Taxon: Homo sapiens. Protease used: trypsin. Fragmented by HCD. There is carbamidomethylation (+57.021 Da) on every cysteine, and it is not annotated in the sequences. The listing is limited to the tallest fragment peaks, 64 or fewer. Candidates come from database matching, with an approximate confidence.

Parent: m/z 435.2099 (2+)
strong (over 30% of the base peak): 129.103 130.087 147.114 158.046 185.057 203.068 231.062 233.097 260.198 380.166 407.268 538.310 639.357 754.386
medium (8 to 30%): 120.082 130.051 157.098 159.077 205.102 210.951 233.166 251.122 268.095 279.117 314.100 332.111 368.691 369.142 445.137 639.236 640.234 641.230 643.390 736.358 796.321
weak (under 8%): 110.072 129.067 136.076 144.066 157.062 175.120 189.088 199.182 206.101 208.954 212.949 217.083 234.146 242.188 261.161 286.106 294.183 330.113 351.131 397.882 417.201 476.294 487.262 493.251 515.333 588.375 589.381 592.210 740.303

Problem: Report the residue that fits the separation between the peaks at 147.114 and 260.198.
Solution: The spacing of 113.084 matches leucine or isoleucine (L/I), whose residue mass is 113.084.

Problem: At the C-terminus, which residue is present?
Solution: Residue: lysine (K).

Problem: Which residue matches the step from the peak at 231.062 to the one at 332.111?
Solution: Measured gap 101.049 versus residue mass 101.048: a match to threonine (T).

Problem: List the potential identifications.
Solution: DDTMFLK
Probability correct: 99%
Next best: none

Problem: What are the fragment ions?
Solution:
  120.08 F immonium
  129.10 y1-18
  130.09 y1-17
  147.11 y1
  189.09 int(DT-28)
  203.07 a2
  205.10 int(TM-28)
  217.08 int(DT)
  231.06 b2
  233.10 int(TM)
  233.17 int(FL-28)
  242.19 y2-18
  251.12 int(MF-28)
  260.20 y2
  261.16 int(FL)
  279.12 int(MF)
  314.10 b3-18
  332.11 b3
  368.69 y6-18^2
  380.17 int(TMF)
  407.27 y3
  445.14 b4-18
  493.25 int(TMFL)
  538.31 y4
  592.21 b5-18
  639.36 y5
  754.39 y6

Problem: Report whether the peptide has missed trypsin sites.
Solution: Count: 0.

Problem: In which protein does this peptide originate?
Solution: TNF receptor-associated factor 1 (TRAF1, Q13077), residues 403 to 409.

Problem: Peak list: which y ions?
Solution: y1, y2, y3, y4, y5 and y6.